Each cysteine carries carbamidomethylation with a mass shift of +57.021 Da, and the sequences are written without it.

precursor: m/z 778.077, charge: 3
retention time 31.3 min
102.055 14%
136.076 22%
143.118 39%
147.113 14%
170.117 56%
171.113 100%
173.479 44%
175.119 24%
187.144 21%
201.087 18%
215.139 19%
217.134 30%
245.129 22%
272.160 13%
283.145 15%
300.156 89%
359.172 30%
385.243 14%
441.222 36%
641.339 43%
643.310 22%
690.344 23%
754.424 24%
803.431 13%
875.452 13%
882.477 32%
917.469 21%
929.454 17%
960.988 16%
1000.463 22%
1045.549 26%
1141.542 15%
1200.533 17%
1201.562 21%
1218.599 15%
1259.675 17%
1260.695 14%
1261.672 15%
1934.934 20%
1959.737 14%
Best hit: VAEIPFNSTNK[hydroxyisobutyryl]YQLSIHER
Match probability: 0.85
Mods: hydroxyisobutyrylation on K11
Molecular formula: C104H162N28O33
Calculated monoisotopic mass: 2331.1859 Da
Intensity explained: 56%
Backbone bonds with an ion: 9 of 18
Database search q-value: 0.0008
From protein: Sodium/potassium-transporting ATPase subunit alpha-2 (Atp1a2, Q6PIE5)
Position in protein: 475-493
Protein's organism: Mus musculus
Observed mass: 2331.209 Da
Peak identities:
102.055 14% "immonium E"
136.076 22% "immonium Y"
143.118 39% "a2"
147.113 14% "unassigned"
170.117 56% "unassigned"
171.113 100% "b2"
173.479 44% "unassigned"
175.119 24% "y1"
187.144 21% "unassigned"
201.087 18% "internal-AE"
215.139 19% "unassigned"
217.134 30% "internal-PF-CO"
245.129 22% "internal-PF"
272.160 13% "a3"
283.145 15% "unassigned"
300.156 89% "b3"
359.172 30% "internal-PFN"
385.243 14% "unassigned"
441.222 36% "y3"
641.339 43% "y5"
643.310 22% "unassigned"
690.344 23% "unassigned"
754.424 24% "y6"
803.431 13% "unassigned"
875.452 13% "unassigned"
882.477 32% "y7"
917.469 21% "unassigned"
929.454 17% "unassigned"
960.988 16% "unassigned"
1000.463 22% "unassigned"
1045.549 26% "y8"
1141.542 15% "unassigned"
1200.533 17% "unassigned"
1201.562 21% "unassigned"
1218.599 15% "unassigned"
1259.675 17% "y9"
1260.695 14% "unassigned"
1261.672 15% "unassigned"
1934.934 20% "unassigned"
1959.737 14% "unassigned"

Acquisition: Biological source: Mus musculus. Protease for the digest: trypsin. How were the spectra acquired? On Q Exactive Plus, using HCD.